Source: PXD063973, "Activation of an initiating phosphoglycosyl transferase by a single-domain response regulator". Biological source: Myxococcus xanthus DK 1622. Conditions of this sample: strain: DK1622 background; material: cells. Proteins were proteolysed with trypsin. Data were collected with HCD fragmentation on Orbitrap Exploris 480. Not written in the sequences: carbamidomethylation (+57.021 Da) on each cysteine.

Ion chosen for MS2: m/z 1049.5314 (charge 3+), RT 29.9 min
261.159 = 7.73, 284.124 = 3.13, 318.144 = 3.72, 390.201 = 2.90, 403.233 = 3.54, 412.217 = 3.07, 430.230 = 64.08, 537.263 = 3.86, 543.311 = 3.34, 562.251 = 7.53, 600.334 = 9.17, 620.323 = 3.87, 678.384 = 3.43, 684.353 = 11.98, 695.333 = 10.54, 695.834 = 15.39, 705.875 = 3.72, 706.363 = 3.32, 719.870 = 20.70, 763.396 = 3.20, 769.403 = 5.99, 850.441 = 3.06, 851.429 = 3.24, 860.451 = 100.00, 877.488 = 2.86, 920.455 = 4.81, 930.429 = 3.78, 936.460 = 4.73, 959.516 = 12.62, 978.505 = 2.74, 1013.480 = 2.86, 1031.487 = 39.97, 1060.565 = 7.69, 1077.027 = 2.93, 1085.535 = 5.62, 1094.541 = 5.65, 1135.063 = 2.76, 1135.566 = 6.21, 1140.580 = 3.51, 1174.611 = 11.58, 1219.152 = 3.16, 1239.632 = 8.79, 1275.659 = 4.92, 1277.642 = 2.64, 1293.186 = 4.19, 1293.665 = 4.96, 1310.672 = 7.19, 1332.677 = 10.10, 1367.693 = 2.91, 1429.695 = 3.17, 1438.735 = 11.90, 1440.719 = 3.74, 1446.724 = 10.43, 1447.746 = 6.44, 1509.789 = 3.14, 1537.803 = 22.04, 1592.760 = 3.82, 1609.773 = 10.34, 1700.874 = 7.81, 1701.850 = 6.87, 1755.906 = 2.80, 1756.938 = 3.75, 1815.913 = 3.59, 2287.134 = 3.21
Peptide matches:
- FLEGDPDRPLVAGAVYNGTNTVPYGLPGEK [99%]
Mods: none
Monoisotopic mass: 3145.5720 Da
Mass error: +0.1 ppm
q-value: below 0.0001
Source protein: Rhs element Vgr family protein (MXAN_5573, Q1D0W1)
Residues: 438-467
Organism: Myxococcus xanthus
Measured neutral mass: 3145.572 Da
Stretches of unproven order: F1-L2, G4-D5, P6-R8, P9-L10, P27-K30
Fragment assignments: b2 261.159 | internal-PGE 284.124 | internal-PYG 318.144 | b3 390.201 | y4-H2O 412.217 | y4 430.230 | y5 543.311 | b5 562.251 | y6 600.334 | b11++ 620.323 | b13++ 684.353 | b14++ 719.870 | y7 763.396 | b15++ 769.403 | y8 860.451 | b8 930.429 | b18++ 936.460 | y9 959.516 | y10 1060.565 | b21-H2O++ 1085.535 | b21++ 1094.541 | b22-H2O++ 1135.063 | b22-NH3++ 1135.566 | b10 1140.580 | y11 1174.611 | b11 1239.632 | y12 1275.659 | y25++ 1293.186 | b12 1310.672 | y13 1332.677 | b13 1367.693 | y14-NH3 1429.695 | b14 1438.735 | y14 1446.724 | b15 1537.803 | y15-NH3 1592.760 | y15 1609.773 | b16 1700.874 | b22 2287.134